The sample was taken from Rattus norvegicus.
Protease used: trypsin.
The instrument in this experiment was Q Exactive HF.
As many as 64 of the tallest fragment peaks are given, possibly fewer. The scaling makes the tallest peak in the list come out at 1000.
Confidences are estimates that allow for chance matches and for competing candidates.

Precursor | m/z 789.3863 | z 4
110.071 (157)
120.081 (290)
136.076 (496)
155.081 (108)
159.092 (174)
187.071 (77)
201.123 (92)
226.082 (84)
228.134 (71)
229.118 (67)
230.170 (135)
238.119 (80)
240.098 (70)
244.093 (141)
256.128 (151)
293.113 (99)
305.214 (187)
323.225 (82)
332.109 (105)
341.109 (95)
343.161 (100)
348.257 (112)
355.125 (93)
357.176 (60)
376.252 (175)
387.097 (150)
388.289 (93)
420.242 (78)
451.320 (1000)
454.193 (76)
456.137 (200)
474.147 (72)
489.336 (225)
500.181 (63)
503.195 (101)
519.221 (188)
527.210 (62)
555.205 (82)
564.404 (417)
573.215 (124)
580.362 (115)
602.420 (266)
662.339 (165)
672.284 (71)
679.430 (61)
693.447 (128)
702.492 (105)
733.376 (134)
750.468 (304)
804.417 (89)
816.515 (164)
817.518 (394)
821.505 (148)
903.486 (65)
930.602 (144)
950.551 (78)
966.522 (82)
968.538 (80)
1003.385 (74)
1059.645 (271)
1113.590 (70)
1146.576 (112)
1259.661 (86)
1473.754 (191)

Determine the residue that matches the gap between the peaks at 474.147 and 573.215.
Difference 99.068, in line with valine (V) (residue mass 99.068).

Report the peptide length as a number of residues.
Peptide length = 25 residues.

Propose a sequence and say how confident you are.
ENDDVVSEDLVQQDVQDLYEAGELK(+304.21) (prob. 99%)

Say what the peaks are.
451.32,y_1+
136.08,imm(Y)
564.40,y_2+
750.47,y_4+
456.14,b_4-H2O+
305.21,tag ion
821.51,y_5+
244.09,b_2+
693.45,y_3+
573.22,b_5+
332.11,internal SED
343.16,internal QDV
341.11,b_3-H2O+
226.08,b_2-H2O+
555.21,b_5-H2O+
950.55,y_6+
1003.39,b_9+
474.15,b_4+
672.28,b_6+
357.18,internal QDL

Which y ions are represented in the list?
y1, y2, y3, y4, y5 and y6.

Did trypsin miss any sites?
There are none.

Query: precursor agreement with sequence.
Expected m/z 789.3863; deviation 0.0 ppm.